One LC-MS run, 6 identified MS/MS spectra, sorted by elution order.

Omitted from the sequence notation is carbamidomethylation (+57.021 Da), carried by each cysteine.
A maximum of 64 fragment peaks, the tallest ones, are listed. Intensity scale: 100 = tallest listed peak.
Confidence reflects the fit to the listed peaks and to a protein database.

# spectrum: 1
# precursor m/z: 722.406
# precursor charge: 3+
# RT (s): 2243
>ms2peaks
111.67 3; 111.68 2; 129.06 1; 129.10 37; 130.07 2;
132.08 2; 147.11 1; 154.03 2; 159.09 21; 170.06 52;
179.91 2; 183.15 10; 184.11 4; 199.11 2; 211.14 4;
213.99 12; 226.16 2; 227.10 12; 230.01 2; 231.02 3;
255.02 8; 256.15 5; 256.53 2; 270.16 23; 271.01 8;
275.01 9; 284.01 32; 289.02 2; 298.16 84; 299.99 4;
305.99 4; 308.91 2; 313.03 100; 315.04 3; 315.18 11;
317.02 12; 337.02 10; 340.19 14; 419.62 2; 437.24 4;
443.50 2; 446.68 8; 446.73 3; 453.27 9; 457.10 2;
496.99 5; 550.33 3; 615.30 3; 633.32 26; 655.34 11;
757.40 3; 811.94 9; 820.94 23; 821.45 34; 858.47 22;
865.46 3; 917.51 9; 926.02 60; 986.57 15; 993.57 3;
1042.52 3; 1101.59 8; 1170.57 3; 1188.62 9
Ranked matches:
#1 WKPLPELLSDKPKPSSNTK (confidence 90%)
Modified residues: none
Calculated mass: 2164.1892 Da
Matched intensity: 46%
Protein match: Coiled-coil domain-containing protein 117 (CCDC117, Q8IWD4)
Protein positions: 211-229
Taxon: Homo sapiens
Measured neutral mass: 2164.196 Da
Residues the ladder does not order: W1-K2, P3-L4, P5-L8, P12-K13, P14-T18
Explained peaks: 129.10: y1-18, 147.11: y1, 159.09: Imm-W, 298.16: b2-17, 315.18: b2, 340.19: internal LPE, 437.24: internal PLPE, 453.27: internal LPEL, 633.32: y6, 811.94: y15-18^2+, 820.94: y15^2+, 858.47: y8, 917.51: y17-17^2+, 926.02: y17^2+, 986.57: y9, 1101.59: y10, 1188.62: y11

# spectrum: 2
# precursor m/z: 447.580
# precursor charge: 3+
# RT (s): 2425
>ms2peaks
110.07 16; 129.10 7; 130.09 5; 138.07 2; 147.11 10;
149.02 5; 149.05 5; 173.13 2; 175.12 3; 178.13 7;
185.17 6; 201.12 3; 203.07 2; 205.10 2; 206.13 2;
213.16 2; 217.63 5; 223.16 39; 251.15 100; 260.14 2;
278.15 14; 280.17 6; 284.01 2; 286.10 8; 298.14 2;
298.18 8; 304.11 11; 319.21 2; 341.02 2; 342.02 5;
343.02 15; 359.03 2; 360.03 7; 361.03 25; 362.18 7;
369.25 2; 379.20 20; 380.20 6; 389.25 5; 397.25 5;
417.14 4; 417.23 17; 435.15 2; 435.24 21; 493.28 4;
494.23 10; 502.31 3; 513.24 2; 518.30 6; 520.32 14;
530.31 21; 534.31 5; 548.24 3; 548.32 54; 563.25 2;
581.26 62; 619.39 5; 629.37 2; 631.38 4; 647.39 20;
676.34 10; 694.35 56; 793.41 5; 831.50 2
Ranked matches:
#1 HLPSLVLSDTMK (confidence 99%)
Modified residues: none
Calculated mass: 1339.7170 Da
Matched intensity: 80%
Protein match: Coiled-coil domain-containing protein 117 (CCDC117, Q8IWD4)
Protein positions: 171-182
Taxon: Homo sapiens
Measured neutral mass: 1339.718 Da
Residues the ladder does not order: H1-L2, P3-S4
Explained peaks: 110.07: Imm-H, 129.10: y1-18, 130.09: y1-17, 147.11: y1, 173.13: internal SL-28, 185.17: internal LV-28, 201.12: internal SL, 203.07: internal SD, 213.16: internal LV, 223.16: a2, 251.15: b2, 260.14: y2-18, 278.15: y2, 280.17: internal LPS-18, 286.10: internal SDT-18, 298.18: internal LPS, 304.11: internal SDT, 379.20: y3, 397.25: internal PSLV, 417.23: b4-18, 435.15: internal SDTM, 435.24: b4, 494.23: y4, 520.32: a5, 530.31: b5-18, 548.32: b5, 563.25: y5-18, 581.26: y5, 619.39: a6, 629.37: b6-18, 647.39: b6, 676.34: y6-18, 694.35: y6, 793.41: y7

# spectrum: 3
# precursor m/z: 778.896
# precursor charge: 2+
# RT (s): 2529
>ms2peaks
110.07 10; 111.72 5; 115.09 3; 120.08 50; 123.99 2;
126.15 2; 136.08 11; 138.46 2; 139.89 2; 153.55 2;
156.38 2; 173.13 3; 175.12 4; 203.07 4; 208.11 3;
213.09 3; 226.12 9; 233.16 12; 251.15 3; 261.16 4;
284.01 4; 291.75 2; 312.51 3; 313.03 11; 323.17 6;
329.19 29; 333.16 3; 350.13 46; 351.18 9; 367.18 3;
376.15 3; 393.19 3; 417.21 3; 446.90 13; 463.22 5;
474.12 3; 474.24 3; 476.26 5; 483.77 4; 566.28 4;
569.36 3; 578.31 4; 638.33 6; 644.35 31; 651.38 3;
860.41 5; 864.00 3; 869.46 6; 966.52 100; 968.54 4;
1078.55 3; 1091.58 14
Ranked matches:
#1 SDFLQPPQPAFPGR (confidence 99%)
Modified residues: none
Calculated mass: 1555.7783 Da
Matched intensity: 67%
Protein match: Coiled-coil domain-containing protein 117 (CCDC117, Q8IWD4)
Protein positions: 17-30
Taxon: Homo sapiens
Measured neutral mass: 1555.777 Da
Residues the ladder does not order: S1-D2, P7-Q8, P9-A10, P12-G13
Explained peaks: 120.08: Imm-F, 175.12: y1, 203.07: b2, 226.12: internal QP, 233.16: internal FL-28, 261.16: internal FL, 323.17: internal QPP, 329.19: y3, 350.13: b3, 463.22: b4, 476.26: y4, 483.77: y9^2+, 638.33: internal PPQPAF, 644.35: y6, 869.46: y8, 966.52: y9

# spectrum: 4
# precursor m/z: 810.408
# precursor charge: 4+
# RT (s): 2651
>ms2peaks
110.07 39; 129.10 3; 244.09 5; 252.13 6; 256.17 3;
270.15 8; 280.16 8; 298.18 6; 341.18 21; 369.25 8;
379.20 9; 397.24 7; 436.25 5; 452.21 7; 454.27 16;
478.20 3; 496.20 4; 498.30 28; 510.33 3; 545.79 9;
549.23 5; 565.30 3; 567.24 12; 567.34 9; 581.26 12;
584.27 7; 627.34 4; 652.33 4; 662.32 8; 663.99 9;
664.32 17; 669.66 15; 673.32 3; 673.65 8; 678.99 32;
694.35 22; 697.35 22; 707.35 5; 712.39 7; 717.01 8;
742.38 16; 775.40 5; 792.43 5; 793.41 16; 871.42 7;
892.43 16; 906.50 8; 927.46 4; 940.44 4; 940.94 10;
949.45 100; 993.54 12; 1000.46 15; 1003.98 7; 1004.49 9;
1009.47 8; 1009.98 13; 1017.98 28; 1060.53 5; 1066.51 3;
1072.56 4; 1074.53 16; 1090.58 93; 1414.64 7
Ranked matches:
#1 RIIDEDEEVEADRNVNHLPSLVLSDTMK selected as M+1 (confidence 90%)
Modified residues: none
Calculated mass: 3236.5983 Da
Matched intensity: 69%
Protein match: Coiled-coil domain-containing protein 117 (CCDC117, Q8IWD4)
Protein positions: 155-182
Taxon: Homo sapiens
Measured neutral mass: 3237.603 Da (M+1 peak)
Residues the ladder does not order: R1-D4, V9-D12, R13-V15, S24-D25, T26-K28
Explained peaks: 110.07: Imm-H, 129.10: y1-18, 280.16: internal LPS-18, 298.18: internal LPS, 379.20: y3, 397.24: internal PSLV, 498.30: b4, 510.33: internal PSLVL, 545.79: y10^2+, 581.26: y5, 627.34: b5, 678.99: b17^3+, 694.35: y6, 742.38: b6, 775.40: y7-18, 793.41: y7, 871.42: b7, 892.43: b15^2+, 906.50: y8, 940.44: b16-18^2+, 940.94: b16-17^2+, 949.45: b16^2+, 993.54: y9, 1000.46: b8, 1009.47: b17-17^2+, 1009.98: b17-17^2+ 13C, 1017.98: b17^2+, 1072.56: y10-18, 1074.53: b18^2+, 1090.58: y10, 1414.64: b12

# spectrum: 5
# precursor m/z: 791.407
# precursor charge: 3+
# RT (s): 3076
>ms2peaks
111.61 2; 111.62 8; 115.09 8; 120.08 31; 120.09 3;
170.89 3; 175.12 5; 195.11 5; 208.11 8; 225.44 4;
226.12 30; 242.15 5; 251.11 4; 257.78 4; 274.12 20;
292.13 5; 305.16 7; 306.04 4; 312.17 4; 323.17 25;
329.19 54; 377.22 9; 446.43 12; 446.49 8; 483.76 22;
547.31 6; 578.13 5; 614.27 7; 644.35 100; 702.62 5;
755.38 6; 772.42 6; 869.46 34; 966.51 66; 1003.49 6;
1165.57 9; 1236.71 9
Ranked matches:
#1 FSGLPLSGGSDFLQPPQPAFPGR (confidence 90%)
Modified residues: none
Calculated mass: 2371.1961 Da
Matched intensity: 76%
Protein match: Coiled-coil domain-containing protein 117 (CCDC117, Q8IWD4)
Protein positions: 8-30
Taxon: Homo sapiens
Measured neutral mass: 2371.199 Da
Residues the ladder does not order: F1-G3, L4-Q14, P16-Q17, A19-F20, P21-G22
Explained peaks: 120.08: Imm-F, 175.12: y1, 195.11: internal PP, 226.12: internal QP, 242.15: internal LQ, 274.12: b3-18, 292.13: b3, 312.17: y3-17, 323.17: internal QPP, 329.19: y3, 483.76: y9^2+, 547.31: y5, 644.35: y6, 755.38: y7-17, 869.46: y8, 966.51: y9

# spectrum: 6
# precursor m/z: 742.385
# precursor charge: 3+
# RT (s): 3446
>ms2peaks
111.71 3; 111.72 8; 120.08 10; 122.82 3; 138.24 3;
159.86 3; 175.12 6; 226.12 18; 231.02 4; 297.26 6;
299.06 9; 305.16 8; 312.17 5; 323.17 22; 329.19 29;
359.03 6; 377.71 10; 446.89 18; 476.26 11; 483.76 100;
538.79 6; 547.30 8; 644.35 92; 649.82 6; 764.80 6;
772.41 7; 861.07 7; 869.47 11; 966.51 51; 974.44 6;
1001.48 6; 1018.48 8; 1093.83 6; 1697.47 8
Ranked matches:
#1 SGLPLSGGSDFLQPPQPAFPGR (confidence 90%)
Modified residues: none
Calculated mass: 2224.1277 Da
Matched intensity: 74%
Protein match: Coiled-coil domain-containing protein 117 (CCDC117, Q8IWD4)
Protein positions: 9-30
Taxon: Homo sapiens
Measured neutral mass: 2224.133 Da
Residues the ladder does not order: S1-F11, L12-Q13, P20-G21
Explained peaks: 120.08: Imm-F, 175.12: y1, 226.12: internal QP, 312.17: y3-17, 323.17: internal QPP, 329.19: y3, 476.26: y4, 483.76: y9^2+, 547.30: y5, 644.35: y6, 772.41: y7, 869.47: y8, 966.51: y9, 1018.48: b11

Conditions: This sample is of Homo sapiens origin. Peptides were fragmented with HCD.